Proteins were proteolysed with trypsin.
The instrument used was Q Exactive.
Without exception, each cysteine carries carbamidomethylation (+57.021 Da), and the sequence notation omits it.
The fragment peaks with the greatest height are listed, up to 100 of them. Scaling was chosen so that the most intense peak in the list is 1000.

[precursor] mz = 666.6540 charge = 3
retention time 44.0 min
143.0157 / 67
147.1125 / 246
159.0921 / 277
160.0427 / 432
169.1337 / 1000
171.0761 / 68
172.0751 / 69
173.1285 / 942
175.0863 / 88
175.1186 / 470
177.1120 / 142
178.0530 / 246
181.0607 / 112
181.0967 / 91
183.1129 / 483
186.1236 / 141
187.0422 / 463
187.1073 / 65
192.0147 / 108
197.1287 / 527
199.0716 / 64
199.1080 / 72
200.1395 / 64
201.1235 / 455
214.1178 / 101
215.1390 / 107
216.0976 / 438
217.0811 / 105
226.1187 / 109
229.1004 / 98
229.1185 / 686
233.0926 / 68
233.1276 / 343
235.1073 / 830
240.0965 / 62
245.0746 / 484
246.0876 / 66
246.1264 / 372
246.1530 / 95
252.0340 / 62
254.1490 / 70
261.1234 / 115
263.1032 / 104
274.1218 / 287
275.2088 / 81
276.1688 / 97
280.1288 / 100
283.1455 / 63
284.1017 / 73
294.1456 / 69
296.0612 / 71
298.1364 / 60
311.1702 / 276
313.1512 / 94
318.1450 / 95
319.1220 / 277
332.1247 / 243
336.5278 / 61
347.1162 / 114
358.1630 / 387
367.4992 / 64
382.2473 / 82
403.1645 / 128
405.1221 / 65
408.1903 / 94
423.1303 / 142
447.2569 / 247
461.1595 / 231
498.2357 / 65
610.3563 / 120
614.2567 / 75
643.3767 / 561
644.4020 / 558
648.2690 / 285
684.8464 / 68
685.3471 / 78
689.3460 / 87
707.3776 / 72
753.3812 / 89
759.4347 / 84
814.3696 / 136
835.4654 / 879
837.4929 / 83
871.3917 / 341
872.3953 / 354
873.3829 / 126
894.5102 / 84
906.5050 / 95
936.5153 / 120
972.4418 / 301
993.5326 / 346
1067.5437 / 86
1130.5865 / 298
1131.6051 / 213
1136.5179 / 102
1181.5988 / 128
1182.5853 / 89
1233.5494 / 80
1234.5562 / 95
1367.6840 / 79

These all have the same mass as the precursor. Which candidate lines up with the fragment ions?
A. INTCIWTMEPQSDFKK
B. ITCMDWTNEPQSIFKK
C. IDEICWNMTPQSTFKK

C, i.e. IDEICWNMTPQSTFKK. Matches (b and y ions) = 2 for A, 3 for B and 10 for C.

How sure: 0.99
Fragment assignments: 147.1125 y1, 159.0921 imm(W), 201.1235 a2, 229.1185 b2, 275.2088 y2, 358.1630 b3, 610.3563 y5, 835.4654 y7, 936.5153 y8, 1067.5437 y9, 1181.5988 y10, 1367.6840 y11